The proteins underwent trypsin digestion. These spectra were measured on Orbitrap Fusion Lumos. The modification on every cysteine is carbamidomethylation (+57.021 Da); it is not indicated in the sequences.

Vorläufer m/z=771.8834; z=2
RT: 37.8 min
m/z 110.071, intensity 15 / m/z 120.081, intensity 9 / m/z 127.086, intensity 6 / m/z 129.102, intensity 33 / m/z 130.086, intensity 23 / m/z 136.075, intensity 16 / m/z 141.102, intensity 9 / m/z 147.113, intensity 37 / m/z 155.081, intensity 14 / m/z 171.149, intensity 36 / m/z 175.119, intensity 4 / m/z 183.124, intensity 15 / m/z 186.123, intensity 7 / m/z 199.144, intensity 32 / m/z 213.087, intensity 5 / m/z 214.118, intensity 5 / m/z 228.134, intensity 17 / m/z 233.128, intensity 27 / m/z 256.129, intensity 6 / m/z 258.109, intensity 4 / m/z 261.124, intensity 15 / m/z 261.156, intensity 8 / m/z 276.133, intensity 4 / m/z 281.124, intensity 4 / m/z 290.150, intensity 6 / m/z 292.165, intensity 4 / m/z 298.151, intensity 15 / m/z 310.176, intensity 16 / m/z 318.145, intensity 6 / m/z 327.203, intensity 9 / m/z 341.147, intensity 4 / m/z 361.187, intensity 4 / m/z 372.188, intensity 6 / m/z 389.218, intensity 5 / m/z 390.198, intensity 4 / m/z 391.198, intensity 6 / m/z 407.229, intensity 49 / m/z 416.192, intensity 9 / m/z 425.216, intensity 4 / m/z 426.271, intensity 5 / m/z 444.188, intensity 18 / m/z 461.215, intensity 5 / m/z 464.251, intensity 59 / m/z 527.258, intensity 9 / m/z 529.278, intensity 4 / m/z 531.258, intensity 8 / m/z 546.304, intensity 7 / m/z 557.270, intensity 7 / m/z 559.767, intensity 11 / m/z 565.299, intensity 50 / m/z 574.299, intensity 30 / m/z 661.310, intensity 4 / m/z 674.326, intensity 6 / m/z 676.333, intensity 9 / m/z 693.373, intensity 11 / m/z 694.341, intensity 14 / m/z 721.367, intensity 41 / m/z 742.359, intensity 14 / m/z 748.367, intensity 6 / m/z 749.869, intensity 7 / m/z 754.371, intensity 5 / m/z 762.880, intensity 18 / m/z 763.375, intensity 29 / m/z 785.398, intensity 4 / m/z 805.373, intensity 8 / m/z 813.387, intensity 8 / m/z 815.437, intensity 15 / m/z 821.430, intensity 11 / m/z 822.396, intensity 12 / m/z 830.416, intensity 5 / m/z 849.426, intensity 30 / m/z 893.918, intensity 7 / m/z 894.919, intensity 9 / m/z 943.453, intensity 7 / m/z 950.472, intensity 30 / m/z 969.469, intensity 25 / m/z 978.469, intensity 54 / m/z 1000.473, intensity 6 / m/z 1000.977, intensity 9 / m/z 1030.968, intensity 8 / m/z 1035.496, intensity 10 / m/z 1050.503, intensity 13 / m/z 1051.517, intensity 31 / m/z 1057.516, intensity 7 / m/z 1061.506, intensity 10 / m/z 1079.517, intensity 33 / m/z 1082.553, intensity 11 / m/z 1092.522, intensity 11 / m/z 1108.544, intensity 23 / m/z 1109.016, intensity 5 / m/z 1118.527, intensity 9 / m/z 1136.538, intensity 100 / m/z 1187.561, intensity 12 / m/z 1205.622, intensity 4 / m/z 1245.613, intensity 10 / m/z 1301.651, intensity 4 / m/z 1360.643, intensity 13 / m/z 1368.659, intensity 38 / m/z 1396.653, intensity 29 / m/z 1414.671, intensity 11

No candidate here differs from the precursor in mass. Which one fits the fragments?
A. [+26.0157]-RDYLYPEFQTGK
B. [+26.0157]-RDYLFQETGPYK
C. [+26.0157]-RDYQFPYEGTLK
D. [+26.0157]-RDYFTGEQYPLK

Candidate B. A count of matched b and y ions gives 10 for A, 22 for B, 8 for C and 9 for D.

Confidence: strong, 90%
Identified fragments: 147.113 [y1]; 310.176 [y2]; 407.229 [y3]; 464.251 [y4]; 565.299 [y5]; 694.341 [y6]; 822.396 [y7]; 969.469 [y8]; 1082.553 [y9]; 1245.613 [y10]; 1360.643 [y11]; 183.124 [b1]; 298.151 [b2]; 461.215 [b3]; 574.299 [b4]; 721.367 [b5]; 849.426 [b6]; 425.216 [b6^2]; 978.469 [b7]; 1079.517 [b8]; 1136.538 [b9]; 1396.653 [b11]; 129.102 [y1-18]; 130.086 [y1-17]; 292.165 [y2-18]; 389.218 [y3-18]; 676.333 [y6-18]; 805.373 [y7-17]; 281.124 [b2-17]; 444.188 [b3-17]; 557.270 [b4-17]; 1061.506 [b8-18]; 531.258 [b8-18^2]; 1118.527 [b9-18]; 559.767 [b9-18^2]; 546.304 [a4]; 693.373 [a5]; 821.430 [a6]; 950.472 [a7]; 1051.517 [a8]; 1108.544 [a9]; 1368.659 [a11]; 762.880 [prec-18^2]; 763.375 [prec-17^2]; 127.086 [int. GP-28]; 155.081 [int. GP]; 233.128 [int. PY-28]; 256.129 [int. TGP]; 258.109 [int. QE]; 261.124 [int. PY]; 276.133 [int. FQ]; 318.145 [int. GPY]; 120.081 [immonium F]; 136.075 [immonium Y]